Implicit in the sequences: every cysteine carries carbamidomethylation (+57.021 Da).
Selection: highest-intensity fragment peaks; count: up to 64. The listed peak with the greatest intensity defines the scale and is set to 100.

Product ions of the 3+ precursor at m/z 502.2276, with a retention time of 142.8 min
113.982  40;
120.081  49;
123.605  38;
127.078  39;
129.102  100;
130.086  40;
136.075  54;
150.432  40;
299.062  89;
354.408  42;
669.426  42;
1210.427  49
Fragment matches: none made
Candidate peptides: {"KDCPWPCPKCR at M+1": "outside chance, 30%"}
Neutral mass: 1503.661 Da (M+1 peak)

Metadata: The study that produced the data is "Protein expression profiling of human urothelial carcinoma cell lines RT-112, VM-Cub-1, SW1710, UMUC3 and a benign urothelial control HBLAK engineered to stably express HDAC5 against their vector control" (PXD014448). The sample was taken from Homo sapiens. Sample details: strain: RT-112; material: cultured cells; genotype: empty vector control; health: urothelial carcinoma; medium: DMEM GlutaMAX with 10% fetal calf serum. Proteolysis: trypsin. The instrument was Q Exactive, and the fragmentation method was HCD.